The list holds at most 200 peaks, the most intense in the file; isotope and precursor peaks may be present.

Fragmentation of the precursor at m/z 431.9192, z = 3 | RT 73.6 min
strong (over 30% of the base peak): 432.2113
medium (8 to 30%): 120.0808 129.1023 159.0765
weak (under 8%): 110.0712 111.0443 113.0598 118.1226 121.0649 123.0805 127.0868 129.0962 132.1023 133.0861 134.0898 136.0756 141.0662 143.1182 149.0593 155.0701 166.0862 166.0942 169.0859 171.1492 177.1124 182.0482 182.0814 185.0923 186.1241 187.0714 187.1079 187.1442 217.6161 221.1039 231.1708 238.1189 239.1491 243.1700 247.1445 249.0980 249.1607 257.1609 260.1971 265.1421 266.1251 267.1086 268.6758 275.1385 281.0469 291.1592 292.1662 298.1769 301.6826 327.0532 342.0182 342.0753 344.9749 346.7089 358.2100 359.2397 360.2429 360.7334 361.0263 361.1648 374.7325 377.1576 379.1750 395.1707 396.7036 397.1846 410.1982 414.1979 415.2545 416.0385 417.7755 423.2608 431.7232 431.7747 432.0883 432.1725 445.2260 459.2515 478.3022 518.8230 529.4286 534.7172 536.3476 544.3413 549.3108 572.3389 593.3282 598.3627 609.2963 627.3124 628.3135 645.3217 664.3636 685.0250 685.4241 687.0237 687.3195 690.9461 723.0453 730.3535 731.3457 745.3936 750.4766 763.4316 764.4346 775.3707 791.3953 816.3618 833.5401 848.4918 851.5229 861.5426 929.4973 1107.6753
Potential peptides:
- DAAGKTTILYKL (confidence 99%)
Share of listed intensity explained: 18%
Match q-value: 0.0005
Peaks accounted for: y1 +L 132.10, y2 +K 260.20, y3 +Y 423.26, y4 +L 536.35, y4++ 268.68, y6 +TI 750.48, y7 +T 851.52, y9++ +GK 518.82, y10 +A 1107.68, b2 +DA 187.07, b7 645.32, y2-NH3 243.17, b7-H2O 627.31, a2 159.08, internal AGK 257.16, internal AGKT 358.21, imm Y 136.08, b7-H2O M+1 628.31

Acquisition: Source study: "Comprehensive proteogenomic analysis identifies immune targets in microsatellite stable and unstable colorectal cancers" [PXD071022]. Origin (species): Homo sapiens. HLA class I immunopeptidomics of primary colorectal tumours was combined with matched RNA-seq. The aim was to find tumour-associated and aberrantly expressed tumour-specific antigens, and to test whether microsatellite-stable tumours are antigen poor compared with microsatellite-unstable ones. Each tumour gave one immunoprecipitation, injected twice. Experimental condition: material: primary tumor tissue (colon); clinical group: colorectal adenocarcinoma; extract: HLA class I peptides (W6/32 immunoprecipitation). Note that the peptides were measured with no protease digestion. MS/MS acquired on Orbitrap Ascend.